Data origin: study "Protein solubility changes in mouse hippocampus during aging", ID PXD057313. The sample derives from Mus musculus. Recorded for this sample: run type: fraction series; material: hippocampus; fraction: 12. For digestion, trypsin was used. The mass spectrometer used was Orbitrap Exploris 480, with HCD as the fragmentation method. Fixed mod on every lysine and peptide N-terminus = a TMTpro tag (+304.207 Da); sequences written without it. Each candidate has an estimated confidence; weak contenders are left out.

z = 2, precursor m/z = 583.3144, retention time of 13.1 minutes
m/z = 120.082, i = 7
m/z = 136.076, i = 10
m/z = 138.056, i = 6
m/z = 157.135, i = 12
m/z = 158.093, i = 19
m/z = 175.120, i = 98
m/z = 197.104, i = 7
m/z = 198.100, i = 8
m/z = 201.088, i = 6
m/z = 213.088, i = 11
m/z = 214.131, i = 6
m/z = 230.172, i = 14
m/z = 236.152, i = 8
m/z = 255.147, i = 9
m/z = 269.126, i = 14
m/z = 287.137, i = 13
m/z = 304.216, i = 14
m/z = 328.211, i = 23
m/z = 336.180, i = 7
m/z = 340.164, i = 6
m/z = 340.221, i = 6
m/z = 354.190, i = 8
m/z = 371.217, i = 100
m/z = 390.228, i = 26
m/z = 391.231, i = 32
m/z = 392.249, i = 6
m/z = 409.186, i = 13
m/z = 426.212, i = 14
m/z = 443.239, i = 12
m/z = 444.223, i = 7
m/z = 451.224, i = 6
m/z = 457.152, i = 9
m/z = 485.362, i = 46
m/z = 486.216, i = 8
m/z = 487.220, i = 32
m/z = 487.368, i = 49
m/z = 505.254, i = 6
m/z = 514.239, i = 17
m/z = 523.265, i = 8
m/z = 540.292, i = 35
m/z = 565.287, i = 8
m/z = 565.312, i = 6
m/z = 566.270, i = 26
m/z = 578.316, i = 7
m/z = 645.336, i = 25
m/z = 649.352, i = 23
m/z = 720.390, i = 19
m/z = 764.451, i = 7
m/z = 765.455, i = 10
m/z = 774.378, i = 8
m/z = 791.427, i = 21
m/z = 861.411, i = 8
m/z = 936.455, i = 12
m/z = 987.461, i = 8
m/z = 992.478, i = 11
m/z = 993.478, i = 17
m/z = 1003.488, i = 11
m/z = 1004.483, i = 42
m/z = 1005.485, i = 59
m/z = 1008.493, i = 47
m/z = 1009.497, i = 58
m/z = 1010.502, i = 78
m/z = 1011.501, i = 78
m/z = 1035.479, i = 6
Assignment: SEGAAAAER
Posterior probability: 0.99
Mods: only the fixed ones
Chemical formula: C41[13C]7H81N13[15N]2O18
Theoretical neutral mass: 1164.6060 Da
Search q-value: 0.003
Protein match: Ubiquitin carboxyl-terminal hydrolase 8 (Usp8, Q80U87)
Species: Mus musculus
Annotation:
m/z = 120.082, i = 7, ion = unknown
m/z = 136.076, i = 10, ion = unknown
m/z = 138.056, i = 6, ion = unknown
m/z = 157.135, i = 12, ion = unknown
m/z = 158.093, i = 19, ion = y1-NH3
m/z = 175.120, i = 98, ion = y1
m/z = 197.104, i = 7, ion = unknown
m/z = 198.100, i = 8, ion = unknown
m/z = 201.088, i = 6, ion = unknown
m/z = 213.088, i = 11, ion = unknown
m/z = 214.131, i = 6, ion = unknown
m/z = 230.172, i = 14, ion = unknown
m/z = 236.152, i = 8, ion = unknown
m/z = 255.147, i = 9, ion = unknown
m/z = 269.126, i = 14, ion = unknown
m/z = 287.137, i = 13, ion = y2-NH3
m/z = 304.216, i = 14, ion = unknown
m/z = 328.211, i = 23, ion = unknown
m/z = 336.180, i = 7, ion = unknown
m/z = 340.164, i = 6, ion = unknown
m/z = 340.221, i = 6, ion = unknown
m/z = 354.190, i = 8, ion = unknown
m/z = 371.217, i = 100, ion = unknown
m/z = 390.228, i = 26, ion = unknown
m/z = 391.231, i = 32, ion = unknown
m/z = 392.249, i = 6, ion = b1
m/z = 409.186, i = 13, ion = unknown
m/z = 426.212, i = 14, ion = unknown
m/z = 443.239, i = 12, ion = unknown
m/z = 444.223, i = 7, ion = unknown
m/z = 451.224, i = 6, ion = unknown
m/z = 457.152, i = 9, ion = unknown
m/z = 485.362, i = 46, ion = unknown
m/z = 486.216, i = 8, ion = unknown
m/z = 487.220, i = 32, ion = unknown
m/z = 487.368, i = 49, ion = unknown
m/z = 505.254, i = 6, ion = unknown
m/z = 514.239, i = 17, ion = unknown
m/z = 523.265, i = 8, ion = unknown
m/z = 540.292, i = 35, ion = unknown
m/z = 565.287, i = 8, ion = unknown
m/z = 565.312, i = 6, ion = unknown
m/z = 566.270, i = 26, ion = unknown
m/z = 578.316, i = 7, ion = b3
m/z = 645.336, i = 25, ion = y7
m/z = 649.352, i = 23, ion = b4
m/z = 720.390, i = 19, ion = b5
m/z = 764.451, i = 7, ion = unknown
m/z = 765.455, i = 10, ion = unknown
m/z = 774.378, i = 8, ion = y8
m/z = 791.427, i = 21, ion = b6
m/z = 861.411, i = 8, ion = unknown
m/z = 936.455, i = 12, ion = unknown
m/z = 987.461, i = 8, ion = unknown
m/z = 992.478, i = 11, ion = unknown
m/z = 993.478, i = 17, ion = unknown
m/z = 1003.488, i = 11, ion = unknown
m/z = 1004.483, i = 42, ion = unknown
m/z = 1005.485, i = 59, ion = unknown
m/z = 1008.493, i = 47, ion = unknown
m/z = 1009.497, i = 58, ion = unknown
m/z = 1010.502, i = 78, ion = unknown
m/z = 1011.501, i = 78, ion = unknown
m/z = 1035.479, i = 6, ion = unknown